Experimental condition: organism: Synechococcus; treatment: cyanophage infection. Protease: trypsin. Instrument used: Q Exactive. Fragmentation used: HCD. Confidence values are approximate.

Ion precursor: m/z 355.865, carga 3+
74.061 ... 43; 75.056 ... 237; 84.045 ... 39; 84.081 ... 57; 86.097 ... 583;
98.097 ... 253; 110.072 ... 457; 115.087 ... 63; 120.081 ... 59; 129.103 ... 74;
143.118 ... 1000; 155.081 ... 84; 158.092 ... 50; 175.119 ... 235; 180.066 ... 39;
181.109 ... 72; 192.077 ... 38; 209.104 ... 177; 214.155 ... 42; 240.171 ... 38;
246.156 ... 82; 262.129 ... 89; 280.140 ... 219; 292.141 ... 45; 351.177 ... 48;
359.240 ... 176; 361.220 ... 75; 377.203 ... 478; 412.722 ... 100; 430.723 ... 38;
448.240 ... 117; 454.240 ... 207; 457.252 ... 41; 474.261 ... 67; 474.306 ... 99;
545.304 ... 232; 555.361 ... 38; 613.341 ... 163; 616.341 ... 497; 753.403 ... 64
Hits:
  [+57.0215]-IAAHAADIAR (85%)
  something unlisted (15%)
Calculated monoisotopic mass: 1064.5727 Da | Observed mass: 1064.573 Da
Peak assignments: 86.097 is Imm-L/I; 110.072 is Imm-H; 143.118 is a1; 158.092 is y1-17; 175.119 is y1; 181.109 is int(AH-28); 209.104 is int(AH); 214.155 is a2; 246.156 is y2; 280.140 is int(AAH); 351.177 is int(AAHA); 359.240 is y3; 377.203 is y7^2; 412.722 is y8^2; 448.240 is y9^2; 545.304 is y5; 616.341 is y6; 753.403 is y7